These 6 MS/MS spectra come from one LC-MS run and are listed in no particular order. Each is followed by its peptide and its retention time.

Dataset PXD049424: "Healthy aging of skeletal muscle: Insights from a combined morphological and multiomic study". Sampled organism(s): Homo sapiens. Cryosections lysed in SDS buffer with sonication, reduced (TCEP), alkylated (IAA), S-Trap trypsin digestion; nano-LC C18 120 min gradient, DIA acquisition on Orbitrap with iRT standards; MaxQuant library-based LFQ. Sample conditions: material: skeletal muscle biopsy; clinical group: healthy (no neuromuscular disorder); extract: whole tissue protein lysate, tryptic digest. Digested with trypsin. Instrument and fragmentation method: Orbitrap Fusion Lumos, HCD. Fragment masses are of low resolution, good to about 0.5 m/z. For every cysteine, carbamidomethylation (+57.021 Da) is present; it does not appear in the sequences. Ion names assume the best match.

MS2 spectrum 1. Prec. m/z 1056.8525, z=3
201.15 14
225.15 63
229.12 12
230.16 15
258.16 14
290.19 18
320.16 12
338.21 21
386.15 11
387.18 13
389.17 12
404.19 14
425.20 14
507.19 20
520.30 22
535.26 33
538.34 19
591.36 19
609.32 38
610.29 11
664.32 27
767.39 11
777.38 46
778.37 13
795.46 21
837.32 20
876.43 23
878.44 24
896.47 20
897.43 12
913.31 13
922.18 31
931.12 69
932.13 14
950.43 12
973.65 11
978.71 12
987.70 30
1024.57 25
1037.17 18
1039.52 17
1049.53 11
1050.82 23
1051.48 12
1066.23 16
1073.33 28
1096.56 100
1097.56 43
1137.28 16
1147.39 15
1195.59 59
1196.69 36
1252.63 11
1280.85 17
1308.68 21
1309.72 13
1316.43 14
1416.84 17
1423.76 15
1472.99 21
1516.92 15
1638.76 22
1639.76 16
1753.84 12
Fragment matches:
y3 +QEK	404.19
y4 +M	535.26
y5 +E	664.32
y6 +L	777.38
y7 +V	876.43
y8 +Y	1039.52
y9 +G	1096.56
y10 +V	1195.59
y11 +I	1308.68
y12 +D	1423.76
y15 +GGT	1638.76
y16 +D	1753.84
y19^2+ +PMY	1073.33
y20^2+ +K	1137.28
y22^2+ +WT	1280.85
y23^2+ +A	1316.43
y26^2+ +ISL	1472.99
b2 +HS	225.15
b3 +I	338.21
b4 +S	425.20
b5 +L	538.34
b6 +A	609.32
b7 +W	795.46
b8 +T	896.47
b9 +K	1024.57
b11 +PM	1252.63
b17^2+	931.12
b18^2+ +I	987.70
b19^2+ +V	1037.17
b21^2+ +GY	1147.39
y2-H2O	258.16
y3-H2O	386.15
y3-NH3	387.18
b3-H2O	320.16
b6-H2O	591.36
b8-H2O	878.44
b17-H2O^2+	922.18
b18-H2O^2+	978.71
a7	767.39
y6^2+ or b7-H2O^2+	389.17
b5-H2O or y8^2+	520.30
precursor-H2O^3+	1050.82
b6 M+1	610.29
y6 M+1	778.37
b8 M+1	897.43
y9 M+1	1097.56
y11 M+1	1309.72
y15 M+1	1639.76
First choice: HSISLAWTKPMYDGGTDIVGYVLEMQEK
Est. probability: 99%
RT (min): 86.3

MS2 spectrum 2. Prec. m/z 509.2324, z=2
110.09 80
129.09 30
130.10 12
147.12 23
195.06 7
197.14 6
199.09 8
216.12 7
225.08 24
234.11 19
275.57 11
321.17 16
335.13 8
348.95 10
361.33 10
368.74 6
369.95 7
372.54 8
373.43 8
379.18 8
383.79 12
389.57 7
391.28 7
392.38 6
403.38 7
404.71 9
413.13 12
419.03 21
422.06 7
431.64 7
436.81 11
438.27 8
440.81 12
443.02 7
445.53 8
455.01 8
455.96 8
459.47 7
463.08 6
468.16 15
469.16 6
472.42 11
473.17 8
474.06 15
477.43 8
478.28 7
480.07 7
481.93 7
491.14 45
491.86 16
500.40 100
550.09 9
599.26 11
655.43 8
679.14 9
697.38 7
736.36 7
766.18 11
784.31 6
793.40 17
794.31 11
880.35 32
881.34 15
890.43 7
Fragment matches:
y1 +K	147.12
y2 +S	234.11
y3 +S	321.17
y4 +F	468.16
y5 +M	599.26
y6 +H	736.36
y6^2+	368.74
y7 +G	793.40
y8 +S	880.35
y8^2+	440.81
b2 +HS	225.08
b4 +GH	419.03
b5 +M	550.09
b5^2+	275.57
b6 +F	697.38
b7 +S	784.31
y1-H2O	129.09
y2-H2O	216.12
a2	197.14
precursor-H2O^2+	500.40
y4 M+1	469.16
y7 M+1	794.31
y8 M+1	881.34
First choice: HSGHMFSSK
Est. probability: 99%
RT (min): 1.6

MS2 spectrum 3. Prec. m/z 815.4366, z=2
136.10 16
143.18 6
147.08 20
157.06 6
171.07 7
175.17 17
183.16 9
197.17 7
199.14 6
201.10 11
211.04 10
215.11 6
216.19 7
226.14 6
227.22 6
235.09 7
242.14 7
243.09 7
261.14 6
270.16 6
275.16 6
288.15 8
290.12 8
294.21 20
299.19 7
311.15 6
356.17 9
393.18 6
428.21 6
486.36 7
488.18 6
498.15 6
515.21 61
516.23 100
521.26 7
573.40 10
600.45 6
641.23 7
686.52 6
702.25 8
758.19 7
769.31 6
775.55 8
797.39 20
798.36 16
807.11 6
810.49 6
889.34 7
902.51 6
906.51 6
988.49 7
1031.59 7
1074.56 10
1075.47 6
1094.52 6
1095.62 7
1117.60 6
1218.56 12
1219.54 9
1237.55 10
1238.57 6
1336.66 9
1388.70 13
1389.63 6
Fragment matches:
y1 +K	147.08
y2 +F	294.21
y3 +V	393.18
y7	889.34
y8 +V	988.49
y9 +E	1117.60
y10 +T	1218.56
y12 +GL	1388.70
b2 +KL	242.14
b3 +G	299.19
b10	1074.56
b11 +Y	1237.55
b12 +V	1336.66
Y immonium	136.10
b10 M+1	1075.47
y10 M+1	1219.54
b11 M+1	1238.57
y12 M+1	1389.63
First choice: KLGLTEVDSMYVFK
Est. probability: 90%
RT (min): 58.2

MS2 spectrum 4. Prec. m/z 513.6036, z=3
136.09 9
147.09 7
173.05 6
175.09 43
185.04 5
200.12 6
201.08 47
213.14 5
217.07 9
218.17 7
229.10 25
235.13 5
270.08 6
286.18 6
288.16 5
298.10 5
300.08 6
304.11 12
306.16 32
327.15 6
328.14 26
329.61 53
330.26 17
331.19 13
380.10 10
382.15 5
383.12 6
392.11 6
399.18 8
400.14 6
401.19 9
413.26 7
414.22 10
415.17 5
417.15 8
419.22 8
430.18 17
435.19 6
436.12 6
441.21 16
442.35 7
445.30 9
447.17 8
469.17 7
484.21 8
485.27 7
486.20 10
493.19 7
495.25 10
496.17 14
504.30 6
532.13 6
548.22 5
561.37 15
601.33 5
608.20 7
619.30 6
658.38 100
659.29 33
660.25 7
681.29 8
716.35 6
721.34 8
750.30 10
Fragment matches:
y1 +K	147.09
y4 +VLA	430.18
y5 +M	561.37
y6 +P	658.38
y6^2+	329.61
b2 +FS	235.13
b4 +SL	435.19
b6 +MD	681.29
b8^2+ +SI	441.21
y2-NH3	201.08
b2-H2O	217.07
b3-H2O	304.11
b4-H2O	417.15
b5-H2O	548.22
b7-H2O	750.30
y6 M+1	659.29
First choice: FSSLMDSIPMVLAK
Est. probability: 99%
RT (min): 83.6

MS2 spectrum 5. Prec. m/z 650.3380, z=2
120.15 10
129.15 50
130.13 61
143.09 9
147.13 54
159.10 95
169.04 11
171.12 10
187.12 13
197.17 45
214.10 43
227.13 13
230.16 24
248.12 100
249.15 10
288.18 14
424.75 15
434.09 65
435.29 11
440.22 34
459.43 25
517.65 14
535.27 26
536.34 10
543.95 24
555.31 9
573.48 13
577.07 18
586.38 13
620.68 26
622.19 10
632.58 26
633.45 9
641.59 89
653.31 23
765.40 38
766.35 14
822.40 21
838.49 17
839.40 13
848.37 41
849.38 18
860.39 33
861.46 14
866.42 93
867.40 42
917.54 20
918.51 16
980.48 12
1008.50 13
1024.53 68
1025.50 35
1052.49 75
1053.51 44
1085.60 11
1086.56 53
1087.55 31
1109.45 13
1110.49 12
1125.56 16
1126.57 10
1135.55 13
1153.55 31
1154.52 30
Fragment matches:
y1 +K	147.13
y2 +T	248.12
y3 +W	434.09
y4 +T	535.27
y7 +PDI	860.39
y9 +PE	1086.56
y9^2+	543.95
b2 +GR	214.10
b4 +PE	440.22
b7 +PDI	765.40
b8 +T	866.42
b9 +W	1052.49
b10 +T	1153.55
y1-H2O	129.15
y2-H2O	230.16
b2-NH3	197.17
b8-H2O	848.37
b10-H2O	1135.55
a10	1125.56
precursor-H2O^2+	641.59
W immonium	159.10
y3 M+1	435.29
y4 M+1	536.34
b7 M+1	766.35
y7 M+1	861.46
b8 M+1	867.40
b9 M+1	1053.51
y9 M+1	1087.55
First choice: GRPEPDITWTK
Est. probability: 99%
RT (min): 25.8

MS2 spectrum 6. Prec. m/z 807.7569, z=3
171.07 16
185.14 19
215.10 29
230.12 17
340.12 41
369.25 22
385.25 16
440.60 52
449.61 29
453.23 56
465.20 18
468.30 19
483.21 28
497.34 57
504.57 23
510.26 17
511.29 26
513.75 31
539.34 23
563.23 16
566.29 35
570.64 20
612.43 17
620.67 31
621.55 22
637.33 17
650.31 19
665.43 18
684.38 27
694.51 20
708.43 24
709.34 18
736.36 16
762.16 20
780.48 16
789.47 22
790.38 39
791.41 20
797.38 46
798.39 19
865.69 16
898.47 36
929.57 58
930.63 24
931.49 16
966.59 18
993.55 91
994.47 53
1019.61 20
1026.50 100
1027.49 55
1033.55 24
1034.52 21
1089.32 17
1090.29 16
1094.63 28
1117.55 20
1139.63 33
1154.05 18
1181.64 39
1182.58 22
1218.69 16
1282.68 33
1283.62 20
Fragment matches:
y6	708.43
y9 +PTS	993.55
y9^2+	497.34
y10 +T	1094.63
y11 +S	1181.64
y12 +T	1282.68
y21^2+	1154.05
b3 +DIR	385.25
b6 +PSD	684.38
b7 +I	797.38
b8 +T	898.47
b9 +Q	1026.50
b9^2+	513.75
b10 +I	1139.63
b11^2+ +T	620.67
b4-NH3	465.20
b7-NH3	780.48
b7 M+1	798.39
y9 M+1	994.47
b9 M+1	1027.49
y11 M+1	1182.58
y12 M+1	1283.62
First choice: DIRPSDITQITSTPTSSM[+15.9949]LTIK
Est. probability: 99%
RT (min): 60.5